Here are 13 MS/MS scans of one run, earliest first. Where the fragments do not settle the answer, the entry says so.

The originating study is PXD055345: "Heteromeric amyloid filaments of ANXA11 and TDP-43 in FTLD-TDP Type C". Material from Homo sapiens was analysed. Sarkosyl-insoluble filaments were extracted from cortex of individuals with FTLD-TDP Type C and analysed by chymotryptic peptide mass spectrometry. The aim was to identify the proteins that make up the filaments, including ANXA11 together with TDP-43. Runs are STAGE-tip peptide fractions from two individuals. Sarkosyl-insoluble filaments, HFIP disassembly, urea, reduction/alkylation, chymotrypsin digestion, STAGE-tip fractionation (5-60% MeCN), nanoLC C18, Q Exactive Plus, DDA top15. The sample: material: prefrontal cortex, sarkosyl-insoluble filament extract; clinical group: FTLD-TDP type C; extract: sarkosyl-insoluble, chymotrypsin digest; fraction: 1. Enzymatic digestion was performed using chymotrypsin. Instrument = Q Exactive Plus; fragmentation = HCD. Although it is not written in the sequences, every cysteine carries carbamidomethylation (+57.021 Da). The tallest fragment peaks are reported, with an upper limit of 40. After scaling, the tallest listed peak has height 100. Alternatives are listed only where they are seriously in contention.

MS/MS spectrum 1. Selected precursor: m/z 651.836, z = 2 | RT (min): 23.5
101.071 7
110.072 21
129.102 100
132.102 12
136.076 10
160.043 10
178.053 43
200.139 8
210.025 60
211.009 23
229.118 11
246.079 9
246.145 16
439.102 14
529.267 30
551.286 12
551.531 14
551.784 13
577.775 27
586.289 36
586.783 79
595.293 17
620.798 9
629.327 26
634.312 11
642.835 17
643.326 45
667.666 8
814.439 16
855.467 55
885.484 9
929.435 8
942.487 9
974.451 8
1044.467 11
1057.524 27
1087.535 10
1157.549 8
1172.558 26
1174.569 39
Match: not identified

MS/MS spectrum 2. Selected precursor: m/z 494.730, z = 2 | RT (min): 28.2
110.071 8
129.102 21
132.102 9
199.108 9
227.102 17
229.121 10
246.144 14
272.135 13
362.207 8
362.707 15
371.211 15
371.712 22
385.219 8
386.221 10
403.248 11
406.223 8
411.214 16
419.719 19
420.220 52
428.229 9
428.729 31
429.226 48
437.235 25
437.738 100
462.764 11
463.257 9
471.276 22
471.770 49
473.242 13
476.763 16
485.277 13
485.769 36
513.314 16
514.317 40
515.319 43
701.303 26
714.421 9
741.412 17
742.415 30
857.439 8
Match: SSIGQSCHL 0.40 or none of these 0.60
Labelled peaks:
Imm-H: 110.07
y1: 132.10
b5: 473.24
y6: 701.30

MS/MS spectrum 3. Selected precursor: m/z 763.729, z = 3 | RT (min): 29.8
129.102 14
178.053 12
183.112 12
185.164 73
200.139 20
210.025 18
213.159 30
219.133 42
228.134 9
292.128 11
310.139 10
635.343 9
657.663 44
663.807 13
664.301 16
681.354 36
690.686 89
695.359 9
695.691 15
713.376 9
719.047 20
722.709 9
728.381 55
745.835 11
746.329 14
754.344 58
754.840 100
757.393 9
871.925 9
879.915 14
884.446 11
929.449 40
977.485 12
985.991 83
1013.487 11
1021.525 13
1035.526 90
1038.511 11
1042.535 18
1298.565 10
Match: unknown

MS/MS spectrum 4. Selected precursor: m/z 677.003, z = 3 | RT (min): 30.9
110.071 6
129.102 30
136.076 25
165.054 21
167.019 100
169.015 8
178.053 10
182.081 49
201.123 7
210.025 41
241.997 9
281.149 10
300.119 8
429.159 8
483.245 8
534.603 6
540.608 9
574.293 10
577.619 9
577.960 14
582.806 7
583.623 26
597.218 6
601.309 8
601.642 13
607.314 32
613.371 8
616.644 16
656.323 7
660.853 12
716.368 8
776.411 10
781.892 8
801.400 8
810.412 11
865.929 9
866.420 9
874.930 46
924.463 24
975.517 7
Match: ADLEKRHDNIKPSDEVY 0.90
Calculated mass: 2027.9912 Da
Protein: Pre-mRNA-processing factor 39 (PRPF39, Q86UA1)
Location: 136-152
Species: Homo sapiens
Stretches of unproven order: A1-D8, N9-K11, P12-D14
Labelled peaks:
Imm-H: 110.07
Imm-Y: 136.08
y1: 182.08
y2: 281.15
int(PSD): 300.12
int(PSDE): 429.16
b8(2+): 483.25
b11(2+): 660.85
b14-H2O(2+): 801.40
b14(2+): 810.41
b15-H2O(2+): 865.93
b15-NH3(2+): 866.42
b15(2+): 874.93
b16(2+): 924.46

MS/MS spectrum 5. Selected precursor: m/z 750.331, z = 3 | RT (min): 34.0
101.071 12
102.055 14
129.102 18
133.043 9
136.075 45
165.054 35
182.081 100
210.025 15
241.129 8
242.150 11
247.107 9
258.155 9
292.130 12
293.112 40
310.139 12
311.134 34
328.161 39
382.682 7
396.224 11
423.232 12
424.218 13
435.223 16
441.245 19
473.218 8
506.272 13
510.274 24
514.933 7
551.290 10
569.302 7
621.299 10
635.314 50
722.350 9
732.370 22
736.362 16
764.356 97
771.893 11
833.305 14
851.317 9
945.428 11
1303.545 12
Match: not identified

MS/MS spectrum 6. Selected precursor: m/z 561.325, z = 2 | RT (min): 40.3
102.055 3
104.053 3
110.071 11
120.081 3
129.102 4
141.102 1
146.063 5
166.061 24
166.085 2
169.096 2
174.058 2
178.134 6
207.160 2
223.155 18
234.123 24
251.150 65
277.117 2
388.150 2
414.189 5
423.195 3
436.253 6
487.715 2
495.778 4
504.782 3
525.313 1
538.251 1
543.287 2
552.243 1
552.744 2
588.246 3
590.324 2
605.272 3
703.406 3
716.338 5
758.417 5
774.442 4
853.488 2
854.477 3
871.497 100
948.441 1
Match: unknown

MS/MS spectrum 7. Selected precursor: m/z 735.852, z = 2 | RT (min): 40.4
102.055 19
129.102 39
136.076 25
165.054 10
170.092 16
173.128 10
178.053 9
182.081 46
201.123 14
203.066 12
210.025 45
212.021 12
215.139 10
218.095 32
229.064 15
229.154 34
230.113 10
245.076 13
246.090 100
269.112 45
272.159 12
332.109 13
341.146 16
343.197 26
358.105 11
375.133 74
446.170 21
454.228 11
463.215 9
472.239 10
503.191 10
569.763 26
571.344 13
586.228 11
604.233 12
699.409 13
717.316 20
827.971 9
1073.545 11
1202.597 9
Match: ISEKLQTASDESY 0.99
Calculated mass: 1469.6886 Da
Protein: Spectrin alpha chain, non-erythrocytic 1 (SPTAN1, Q13813)
Location: 1567-1579
Species: Homo sapiens
Stretches of unproven order: I1-S2, E3-L5, T7-D10
Labelled peaks:
Imm-E: 102.06
Imm-Y: 136.08
a2: 173.13
y1: 182.08
b2: 201.12
y2: 269.11
int(SDE): 332.11
int(LQT): 343.20
b5: 571.34
b6: 699.41
b10: 1073.55
b11: 1202.60

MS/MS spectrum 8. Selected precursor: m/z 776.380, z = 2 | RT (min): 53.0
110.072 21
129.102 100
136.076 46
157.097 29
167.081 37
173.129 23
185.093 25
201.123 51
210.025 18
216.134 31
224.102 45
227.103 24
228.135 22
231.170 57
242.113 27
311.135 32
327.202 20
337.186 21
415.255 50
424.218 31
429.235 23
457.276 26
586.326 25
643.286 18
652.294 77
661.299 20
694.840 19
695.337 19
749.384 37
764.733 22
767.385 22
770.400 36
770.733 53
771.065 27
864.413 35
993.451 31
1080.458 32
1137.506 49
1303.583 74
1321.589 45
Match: no confident match

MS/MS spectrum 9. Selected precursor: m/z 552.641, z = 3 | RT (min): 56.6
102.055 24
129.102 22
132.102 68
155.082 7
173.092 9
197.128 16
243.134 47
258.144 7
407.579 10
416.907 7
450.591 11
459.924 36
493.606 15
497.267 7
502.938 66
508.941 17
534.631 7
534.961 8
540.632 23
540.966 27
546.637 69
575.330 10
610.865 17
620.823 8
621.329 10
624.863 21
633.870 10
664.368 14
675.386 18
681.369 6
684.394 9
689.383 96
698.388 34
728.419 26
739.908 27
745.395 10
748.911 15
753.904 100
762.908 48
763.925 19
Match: EAKVRGLERQVEEL 0.90
Calculated mass: 1654.9002 Da
Protein: Voltage-gated monoatomic cation channel TMEM109 (TMEM109, Q9BVC6)
Location: 213-226
Species: Homo sapiens
Stretches of unproven order: E1-A2, V4-V11
Labelled peaks:
a1: 102.06
y1: 132.10
a2: 173.09
y2-H2O: 243.13
precursor-H2O(3+): 546.64
b10-H2O(2+): 575.33
b11-H2O(2+): 624.86
b11(2+): 633.87
y11(2+): 664.37
b12-H2O(2+): 689.38
b12(2+): 698.39
y12(2+): 728.42
b13-H2O(2+): 753.90
b13(2+): 762.91

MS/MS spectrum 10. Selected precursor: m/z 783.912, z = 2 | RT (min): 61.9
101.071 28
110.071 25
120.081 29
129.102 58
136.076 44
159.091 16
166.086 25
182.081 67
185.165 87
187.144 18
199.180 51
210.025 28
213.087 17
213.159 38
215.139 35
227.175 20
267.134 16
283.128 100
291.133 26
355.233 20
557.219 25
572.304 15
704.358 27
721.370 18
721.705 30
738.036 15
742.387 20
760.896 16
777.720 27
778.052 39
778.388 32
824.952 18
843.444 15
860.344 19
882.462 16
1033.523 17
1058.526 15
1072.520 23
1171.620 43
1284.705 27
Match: LIQSTGPKSCVITY 0.90
Calculated mass: 1565.8123 Da
Protein: START domain-containing protein 10 (STARD10, Q9Y365)
Location: 172-185
Species: Homo sapiens
Stretches of unproven order: S4-V11
Labelled peaks:
Imm-Q: 101.07
Imm-Y: 136.08
y1: 182.08
a2: 199.18
b2: 227.18
y2: 283.13
b3: 355.23
b11: 1171.62
b12: 1284.71

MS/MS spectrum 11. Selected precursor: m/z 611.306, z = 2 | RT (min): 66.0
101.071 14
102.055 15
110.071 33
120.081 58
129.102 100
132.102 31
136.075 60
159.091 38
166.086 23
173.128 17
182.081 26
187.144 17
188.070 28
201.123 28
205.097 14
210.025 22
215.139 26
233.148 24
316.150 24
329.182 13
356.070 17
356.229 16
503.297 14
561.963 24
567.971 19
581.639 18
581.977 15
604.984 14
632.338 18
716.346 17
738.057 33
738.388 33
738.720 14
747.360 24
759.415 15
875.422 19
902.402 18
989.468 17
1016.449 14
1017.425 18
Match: KNLFEDQNTL 0.99
Calculated mass: 1220.6037 Da
Protein: Exportin-2 (CSE1L, P55060)
Location: 331-340
Species: Homo sapiens
Stretches of unproven order: K1-L3
Labelled peaks:
Imm-Q: 101.07
Imm-E: 102.06
Imm-F: 120.08
y1: 132.10
y2-H2O: 215.14
y2: 233.15
y3-H2O: 329.18
b3: 356.23
b4: 503.30
b5: 632.34
b6: 747.36
b7: 875.42
b8: 989.47

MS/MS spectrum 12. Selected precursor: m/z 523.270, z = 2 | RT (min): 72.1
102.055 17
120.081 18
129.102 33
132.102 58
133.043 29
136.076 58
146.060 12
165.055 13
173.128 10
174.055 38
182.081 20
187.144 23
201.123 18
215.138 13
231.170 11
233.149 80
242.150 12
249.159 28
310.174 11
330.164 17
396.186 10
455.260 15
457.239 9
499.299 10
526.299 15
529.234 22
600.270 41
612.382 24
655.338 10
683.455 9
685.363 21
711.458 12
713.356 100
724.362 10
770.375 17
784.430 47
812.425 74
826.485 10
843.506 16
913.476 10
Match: IQGGVAECVL 0.90
Calculated mass: 1044.5274 Da
Protein: Sterol carrier protein 2 (SCP2, P22307)
Location: 108-117
Species: Homo sapiens
Stretches of unproven order: I1-Q2, G3-V5
Labelled peaks:
Imm-E: 102.06
y1: 132.10
Imm-C(cam): 133.04
y2: 231.17
b2: 242.15
b5: 455.26
b6: 526.30
b7: 655.34

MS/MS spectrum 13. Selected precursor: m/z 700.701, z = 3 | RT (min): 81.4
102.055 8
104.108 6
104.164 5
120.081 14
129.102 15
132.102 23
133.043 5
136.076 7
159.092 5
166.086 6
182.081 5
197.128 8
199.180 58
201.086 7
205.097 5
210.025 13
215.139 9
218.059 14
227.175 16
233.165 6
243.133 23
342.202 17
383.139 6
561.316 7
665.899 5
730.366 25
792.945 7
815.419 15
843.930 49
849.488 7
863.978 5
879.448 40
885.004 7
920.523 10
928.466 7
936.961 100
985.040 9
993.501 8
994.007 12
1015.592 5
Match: unknown